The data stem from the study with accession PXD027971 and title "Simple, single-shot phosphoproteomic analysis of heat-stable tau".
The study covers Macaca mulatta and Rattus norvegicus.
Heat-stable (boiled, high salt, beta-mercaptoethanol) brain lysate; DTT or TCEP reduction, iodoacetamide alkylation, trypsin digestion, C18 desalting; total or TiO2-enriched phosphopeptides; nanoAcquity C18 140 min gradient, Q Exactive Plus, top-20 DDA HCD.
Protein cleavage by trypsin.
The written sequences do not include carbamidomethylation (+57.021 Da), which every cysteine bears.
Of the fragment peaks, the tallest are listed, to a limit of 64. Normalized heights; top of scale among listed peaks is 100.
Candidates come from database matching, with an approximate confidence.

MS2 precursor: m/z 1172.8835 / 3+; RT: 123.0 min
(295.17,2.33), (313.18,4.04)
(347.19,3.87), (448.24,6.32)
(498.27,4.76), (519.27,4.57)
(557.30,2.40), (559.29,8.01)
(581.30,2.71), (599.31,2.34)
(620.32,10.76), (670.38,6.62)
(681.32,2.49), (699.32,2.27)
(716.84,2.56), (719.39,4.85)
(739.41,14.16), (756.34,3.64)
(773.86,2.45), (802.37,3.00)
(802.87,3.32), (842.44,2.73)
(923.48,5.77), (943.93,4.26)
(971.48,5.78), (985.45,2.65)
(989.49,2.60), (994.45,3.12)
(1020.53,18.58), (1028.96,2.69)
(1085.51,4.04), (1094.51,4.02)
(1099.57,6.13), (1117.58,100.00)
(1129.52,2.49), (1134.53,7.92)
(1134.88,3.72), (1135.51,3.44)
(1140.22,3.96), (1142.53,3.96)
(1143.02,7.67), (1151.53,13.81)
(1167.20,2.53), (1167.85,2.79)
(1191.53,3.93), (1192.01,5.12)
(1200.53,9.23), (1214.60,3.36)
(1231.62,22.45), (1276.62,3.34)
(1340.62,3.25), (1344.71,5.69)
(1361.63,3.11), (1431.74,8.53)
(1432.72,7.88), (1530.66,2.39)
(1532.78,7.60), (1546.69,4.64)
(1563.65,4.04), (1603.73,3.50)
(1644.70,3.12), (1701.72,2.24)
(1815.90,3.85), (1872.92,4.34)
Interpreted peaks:
- b3-H2O, 295.17
- b3, 313.18
- y3, 347.19
- y4, 448.24
- internal PPGFV, 498.27
- y5, 519.27
- b5, 557.30
- y11²⁺, 559.29
- internal PPGFVT, 599.31
- y6, 620.32
- b6, 670.38
- b13-H3PO4²⁺, 681.32
- b14-H3PO4²⁺, 716.84
- y7, 719.39
- b7-H3PO4, 739.41
- b15-H3PO4²⁺, 773.86
- b16-H3PO4²⁺, 802.37
- b16-H3PO4²⁺ 13C, 802.87
- y9, 923.48
- b19-H3PO4²⁺, 943.93
- b20-H3PO4²⁺, 994.45
- y10, 1020.53
- y22-NH3²⁺, 1085.51
- b22-H3PO4²⁺, 1094.51
- y11-H2O, 1099.57
- y11, 1117.58
- p-H3PO4³⁺, 1140.22
- b23-H3PO4²⁺, 1151.53
- p-NH3³⁺, 1167.20
- b23-NH3²⁺, 1192.01
- b23²⁺, 1200.53
- y12-NH3, 1214.60
- y12, 1231.62
- y27²⁺, 1340.62
- y13, 1344.71
- b13-H3PO4, 1361.63
- y14, 1431.74
- b14, 1530.66
- y15, 1532.78
- b16-H3PO4, 1603.73
- b15, 1644.70
- b16, 1701.72
- y18, 1815.90
- y19, 1872.92
Top hit: KPSPFLS(ph)PSGDHEANGPGETSLNPPGFVTATAEK
Estimated confidence: confident, 98%
Other possibilities: none
Modifications: phosphorylation on S7
Calculated mass: 3515.6246 Da
Share of listed intensity explained: 81%
Neutral mass: 3515.629 Da